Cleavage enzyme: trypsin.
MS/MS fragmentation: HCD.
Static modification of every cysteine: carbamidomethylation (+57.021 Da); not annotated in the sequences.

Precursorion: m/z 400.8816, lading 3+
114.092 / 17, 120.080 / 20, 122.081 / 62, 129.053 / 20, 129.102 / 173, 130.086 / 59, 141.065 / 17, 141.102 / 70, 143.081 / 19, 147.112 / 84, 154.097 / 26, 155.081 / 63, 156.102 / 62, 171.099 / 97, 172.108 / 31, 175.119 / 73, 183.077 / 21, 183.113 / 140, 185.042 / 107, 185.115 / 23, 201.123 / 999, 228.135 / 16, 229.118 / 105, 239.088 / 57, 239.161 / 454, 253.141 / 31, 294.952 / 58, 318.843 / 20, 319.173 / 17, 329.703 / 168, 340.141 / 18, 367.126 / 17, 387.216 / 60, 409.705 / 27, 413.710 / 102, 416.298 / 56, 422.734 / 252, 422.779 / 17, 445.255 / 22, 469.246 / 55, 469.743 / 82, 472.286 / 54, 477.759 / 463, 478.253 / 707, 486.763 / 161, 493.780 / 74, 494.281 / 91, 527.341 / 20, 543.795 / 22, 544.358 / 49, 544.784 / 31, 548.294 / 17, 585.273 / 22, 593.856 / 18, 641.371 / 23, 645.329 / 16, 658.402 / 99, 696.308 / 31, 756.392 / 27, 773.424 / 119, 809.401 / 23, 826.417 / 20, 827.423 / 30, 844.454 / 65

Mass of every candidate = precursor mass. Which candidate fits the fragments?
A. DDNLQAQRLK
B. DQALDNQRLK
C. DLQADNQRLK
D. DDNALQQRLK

Select C (DLQADNQRLK).

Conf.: near certain, 99%
Peak labels: 129.10 is y1-H2O, 130.09 is y1-NH3, 147.11 is y1, 201.12 is a2, 229.12 is b2, 329.70 is y5^2, 387.22 is y6^2, 416.30 is y3, 422.73 is y7^2, 477.76 is y8-H2O^2, 478.25 is y8-NH3^2, 486.76 is y8^2, 544.36 is y4, 641.37 is y5-NH3, 658.40 is y5, 756.39 is y6-NH3, 773.42 is y6, 844.45 is y7